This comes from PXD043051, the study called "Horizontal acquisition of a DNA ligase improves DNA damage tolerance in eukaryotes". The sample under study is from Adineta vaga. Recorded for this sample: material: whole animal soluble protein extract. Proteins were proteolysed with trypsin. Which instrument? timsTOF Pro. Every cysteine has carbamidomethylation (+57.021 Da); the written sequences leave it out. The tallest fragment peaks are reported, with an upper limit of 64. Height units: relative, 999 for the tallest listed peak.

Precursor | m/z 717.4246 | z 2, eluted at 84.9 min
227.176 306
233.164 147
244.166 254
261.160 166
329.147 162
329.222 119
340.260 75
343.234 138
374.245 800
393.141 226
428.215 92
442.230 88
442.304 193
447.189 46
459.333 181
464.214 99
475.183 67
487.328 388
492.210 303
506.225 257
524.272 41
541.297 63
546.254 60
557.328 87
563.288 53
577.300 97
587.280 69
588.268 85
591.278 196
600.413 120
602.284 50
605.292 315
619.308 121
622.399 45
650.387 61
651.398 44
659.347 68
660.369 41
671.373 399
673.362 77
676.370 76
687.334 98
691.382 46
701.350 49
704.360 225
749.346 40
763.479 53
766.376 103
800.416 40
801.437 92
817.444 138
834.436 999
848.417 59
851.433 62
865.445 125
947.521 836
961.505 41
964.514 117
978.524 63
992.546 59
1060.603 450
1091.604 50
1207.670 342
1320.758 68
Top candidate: ILFLLYNDVVPK (confident)
Modified residues: none; Mass error: +1.2 ppm; Matched intensity: 68%; Cleavages seen: 10 of 11; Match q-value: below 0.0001; Precursor neutral mass: 1432.835 Da; Order taken from the database: P11-K12
Matched peaks: 244.166 [y2]; 343.234 [y3]; 442.304 [y4]; 557.328 [y5]; 671.373 [y6]; 834.436 [y7]; 947.521 [y8]; 1060.603 [y9]; 1207.670 [y10]; 1320.758 [y11]; 227.176 [b2]; 374.245 [b3]; 487.328 [b4]; 600.413 [b5]; 763.479 [b6]; 992.546 [b8]; 1091.604 [b9]; 459.333 [a4]; 233.164 [int. LF-CO]; 261.160 [int. LF]; 329.147 [int. NDV]; 393.141 [int. YND]; 428.215 [int. NDVV]; 492.210 [int. YNDV]; 506.225 [int. LYND]